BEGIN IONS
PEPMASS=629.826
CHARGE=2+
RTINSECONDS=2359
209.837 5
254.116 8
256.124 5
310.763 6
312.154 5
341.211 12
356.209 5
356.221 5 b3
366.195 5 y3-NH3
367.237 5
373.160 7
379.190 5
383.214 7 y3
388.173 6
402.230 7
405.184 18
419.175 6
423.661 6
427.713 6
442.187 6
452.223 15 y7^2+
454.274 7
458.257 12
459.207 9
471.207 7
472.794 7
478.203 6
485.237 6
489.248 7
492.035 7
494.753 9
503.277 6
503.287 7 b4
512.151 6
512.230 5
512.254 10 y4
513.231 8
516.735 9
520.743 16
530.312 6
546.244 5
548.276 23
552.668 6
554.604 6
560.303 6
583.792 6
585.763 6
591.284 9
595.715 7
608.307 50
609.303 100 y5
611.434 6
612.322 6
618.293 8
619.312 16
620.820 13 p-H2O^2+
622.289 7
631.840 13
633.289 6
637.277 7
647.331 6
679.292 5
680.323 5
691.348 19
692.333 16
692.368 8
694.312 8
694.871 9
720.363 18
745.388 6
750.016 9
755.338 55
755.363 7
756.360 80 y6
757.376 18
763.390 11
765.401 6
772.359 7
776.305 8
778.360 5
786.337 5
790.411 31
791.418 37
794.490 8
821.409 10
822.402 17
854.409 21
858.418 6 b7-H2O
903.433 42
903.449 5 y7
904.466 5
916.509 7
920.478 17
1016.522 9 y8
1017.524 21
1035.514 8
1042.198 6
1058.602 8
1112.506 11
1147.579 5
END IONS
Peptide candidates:
* ELLFFPEHAR: very likely
Modified residues: none
Formula: C60H87N15O15
Intensity explained: 22%
Bonds covered: 6 of 9
Precursor neutral mass: 1257.637 Da
Order not fixed by the main ion series: E1-L2, H8-R10

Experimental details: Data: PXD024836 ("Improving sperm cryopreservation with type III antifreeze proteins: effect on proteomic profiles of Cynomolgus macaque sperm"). Experimental condition: organism: Macaca fascicularis; material: sperm. Digestion of the proteins employed trypsin. The peptides were measured on timsTOF Pro.